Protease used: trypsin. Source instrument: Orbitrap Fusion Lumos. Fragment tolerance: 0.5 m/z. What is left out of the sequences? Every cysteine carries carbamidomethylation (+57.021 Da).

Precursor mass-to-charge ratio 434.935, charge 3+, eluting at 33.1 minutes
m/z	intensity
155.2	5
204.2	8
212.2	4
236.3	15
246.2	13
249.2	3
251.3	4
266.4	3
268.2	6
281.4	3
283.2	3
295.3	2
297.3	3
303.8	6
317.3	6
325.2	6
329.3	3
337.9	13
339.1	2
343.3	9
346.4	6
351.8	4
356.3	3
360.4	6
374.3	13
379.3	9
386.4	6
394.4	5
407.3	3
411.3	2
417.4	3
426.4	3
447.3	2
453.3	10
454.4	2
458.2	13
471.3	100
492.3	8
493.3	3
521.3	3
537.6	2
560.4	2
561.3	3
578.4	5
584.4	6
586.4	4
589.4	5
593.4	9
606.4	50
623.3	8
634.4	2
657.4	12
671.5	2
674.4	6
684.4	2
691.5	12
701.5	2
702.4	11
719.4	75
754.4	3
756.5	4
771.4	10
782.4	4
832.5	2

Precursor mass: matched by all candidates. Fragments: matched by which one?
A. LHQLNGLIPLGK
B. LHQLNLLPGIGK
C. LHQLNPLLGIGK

B, peptide LHQLNLLPGIGK.

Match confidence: 99%
Peak annotations:
* 204.2 = y2 +GK
* 317.3 = y3 +I
* 374.3 = y4 +G
* 471.3 = y5 +P
* 236.3 = y5 2+
* 584.4 = y6 +L
* 251.3 = b2 +LH
* 379.3 = b3 +Q
* 492.3 = b4 +L
* 606.4 = b5 +N
* 719.4 = b6 +L
* 360.4 = b6 2+
* 832.5 = b7 +L
* 356.3 = y4-H2O
* 453.3 = y5-H2O
* 589.4 = b5-NH3
* 701.5 = b6-H2O
* 702.4 = b6-NH3
* 691.5 = a6
* 454.4 = y5-H2O M+1
* 493.3 = b4 M+1